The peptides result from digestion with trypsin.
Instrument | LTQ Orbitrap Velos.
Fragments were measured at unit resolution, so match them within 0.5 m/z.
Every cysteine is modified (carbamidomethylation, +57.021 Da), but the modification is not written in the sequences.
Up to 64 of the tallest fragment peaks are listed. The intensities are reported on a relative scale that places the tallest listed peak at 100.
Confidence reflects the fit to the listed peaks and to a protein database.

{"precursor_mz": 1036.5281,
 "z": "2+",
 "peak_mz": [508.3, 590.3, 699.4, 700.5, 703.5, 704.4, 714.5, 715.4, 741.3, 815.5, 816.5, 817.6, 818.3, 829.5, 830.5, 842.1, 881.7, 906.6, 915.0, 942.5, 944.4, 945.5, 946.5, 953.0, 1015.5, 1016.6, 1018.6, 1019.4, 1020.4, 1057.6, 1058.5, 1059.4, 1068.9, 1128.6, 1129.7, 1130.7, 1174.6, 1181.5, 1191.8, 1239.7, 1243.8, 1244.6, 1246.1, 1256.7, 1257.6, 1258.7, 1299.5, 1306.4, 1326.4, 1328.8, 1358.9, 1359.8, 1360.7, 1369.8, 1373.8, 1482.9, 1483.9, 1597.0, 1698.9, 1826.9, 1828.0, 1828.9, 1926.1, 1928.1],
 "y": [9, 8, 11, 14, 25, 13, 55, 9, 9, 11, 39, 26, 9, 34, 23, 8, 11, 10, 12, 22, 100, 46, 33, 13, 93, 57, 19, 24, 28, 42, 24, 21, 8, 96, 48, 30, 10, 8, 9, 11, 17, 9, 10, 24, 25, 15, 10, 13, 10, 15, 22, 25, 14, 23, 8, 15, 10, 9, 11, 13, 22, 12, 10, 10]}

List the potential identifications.
DM(ox)VDLLLQLADDPELEVK [99%]

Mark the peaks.
714.5 → y6
829.5 → y7
1015.5 → y9
508.3 → y9(2+)
1128.6 → y10
1256.7 → y11
1369.8 → y12
1482.9 → y13
590.3 → b5
703.5 → b6
816.5 → b7
1057.6 → b9
1243.8 → b11
1826.9 → b16
1926.1 → b17
944.4 → y8 or b8
704.4 → b6 13C
715.4 → y6 13C
817.6 → b7 13C
830.5 → y7 13C
1016.6 → y9 13C
1058.5 → b9 13C
1129.7 → y10 13C
1244.6 → b11 13C
1483.9 → y13 13C

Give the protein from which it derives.
Uncharacterized protein (POPTR_006G141400v4, A0ACC0SV35, Populus trichocarpa), residues 294 to 311; it is shared, with other genes numbering 6.

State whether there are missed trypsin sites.
No missed cleavages.

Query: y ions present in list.
y6, y7, y9, y10, y11, y12 and y13.

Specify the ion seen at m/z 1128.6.
You are looking at y10 at m/z 1128.6, which corresponds to the last 10 residues (LADDPELEVK), charge 1+.